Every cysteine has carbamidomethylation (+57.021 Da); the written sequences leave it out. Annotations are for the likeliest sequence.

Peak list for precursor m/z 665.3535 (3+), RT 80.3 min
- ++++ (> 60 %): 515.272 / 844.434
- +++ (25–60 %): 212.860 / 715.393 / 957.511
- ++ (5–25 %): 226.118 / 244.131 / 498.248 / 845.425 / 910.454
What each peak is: y4 515.27 | y6 715.39 | y7 844.43 | y8 957.51 | b18(2+) 910.45 | y4-17 498.25 | int. DK 244.13
Likeliest peptide: GLGHTGGTLDKLESIPGWR
Confidence: strong
Modifications: none
Elemental formula: C88H140N26O27
Calculated monoisotopic mass: 1993.0381 Da
Explained intensity: 84%
Backbone bonds with an ion: 5 of 18
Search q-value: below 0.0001
Observed mass: 1993.039 Da
Stretches of unproven order: G1-K11, S14-I15, P16-W18

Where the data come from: The origin of the sample is Microbacterium sp. The sample: strain: Viu2A. Cleaved with trypsin. The experiment used Q Exactive HF as its mass spectrometer.